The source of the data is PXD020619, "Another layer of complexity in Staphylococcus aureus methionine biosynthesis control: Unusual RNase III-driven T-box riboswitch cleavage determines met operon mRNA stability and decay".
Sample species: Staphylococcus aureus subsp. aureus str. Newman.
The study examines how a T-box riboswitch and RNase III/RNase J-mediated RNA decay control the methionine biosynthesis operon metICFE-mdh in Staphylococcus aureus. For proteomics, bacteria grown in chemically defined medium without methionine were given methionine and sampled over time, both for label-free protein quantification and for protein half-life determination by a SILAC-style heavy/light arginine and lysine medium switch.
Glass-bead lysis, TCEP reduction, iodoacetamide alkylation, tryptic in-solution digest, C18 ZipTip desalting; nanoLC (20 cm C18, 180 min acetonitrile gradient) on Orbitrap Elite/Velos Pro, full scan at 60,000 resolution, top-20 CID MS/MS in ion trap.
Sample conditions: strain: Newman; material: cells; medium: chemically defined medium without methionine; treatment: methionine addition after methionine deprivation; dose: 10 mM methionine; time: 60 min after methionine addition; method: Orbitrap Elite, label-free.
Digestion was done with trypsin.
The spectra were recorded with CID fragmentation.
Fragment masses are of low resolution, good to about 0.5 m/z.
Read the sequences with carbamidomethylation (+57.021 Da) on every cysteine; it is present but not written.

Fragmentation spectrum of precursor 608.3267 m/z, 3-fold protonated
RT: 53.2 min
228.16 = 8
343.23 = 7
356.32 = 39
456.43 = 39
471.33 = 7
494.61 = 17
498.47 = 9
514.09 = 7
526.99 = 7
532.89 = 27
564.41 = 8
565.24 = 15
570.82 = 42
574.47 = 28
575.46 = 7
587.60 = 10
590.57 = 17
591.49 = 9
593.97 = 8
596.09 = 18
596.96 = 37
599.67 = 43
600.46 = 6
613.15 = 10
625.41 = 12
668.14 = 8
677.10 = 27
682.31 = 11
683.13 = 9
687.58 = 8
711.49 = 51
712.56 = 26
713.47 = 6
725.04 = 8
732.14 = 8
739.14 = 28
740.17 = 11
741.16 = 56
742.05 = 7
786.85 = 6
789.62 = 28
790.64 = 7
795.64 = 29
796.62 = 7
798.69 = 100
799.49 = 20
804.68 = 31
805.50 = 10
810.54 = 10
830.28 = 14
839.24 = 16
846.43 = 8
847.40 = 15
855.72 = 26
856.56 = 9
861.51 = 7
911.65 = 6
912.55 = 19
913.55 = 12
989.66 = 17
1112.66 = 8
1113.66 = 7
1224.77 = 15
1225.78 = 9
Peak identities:
- y5, 574.47
- y6 +H, 711.49
- y6++, 356.32
- y7 +V, 810.54
- y8 +T, 911.65
- y8++, 456.43
- y9++ +D, 514.09
- y10++ +T, 564.41
- y11 +P, 1224.77
- y11++, 613.15
- y12++ +K, 677.10
- y14++ +GA, 741.16
- y14+++, 494.61
- y15++ +D, 798.69
- y15+++, 532.89
- y16++ +N, 855.72
- y16+++, 570.82
- b2 +LN, 228.16
- b3 +D, 343.23
- b5 +GA, 471.33
- b6 +K, 599.67
- b9 +PTD, 912.55
- b11 +TV, 1112.66
- b12++ +H, 625.41
- b13++ +N, 682.31
- b14++ +I, 739.14
- b15++ +L, 795.64
- b16++ +S, 839.24
- y12-H2O++, 668.14
- y14-H2O++, 732.14
- y15-H2O++, 789.62
- y16-H2O++, 846.43
- b10-H2O++, 498.47
- y5 M+1, 575.46
- b9 M+1, 913.55
- b11 M+1, 1113.66
- y11 M+1, 1225.78
Possible peptides:
1) LNDGAKPTDTVHNILSK: firm
Error: -0.1 ppm; Matched intensity: 70%; Protein: Small ribosomal subunit protein bS16 (rpsP, A6QGD8); Neutral mass: 1821.958 Da; Order taken from the database: G4-A5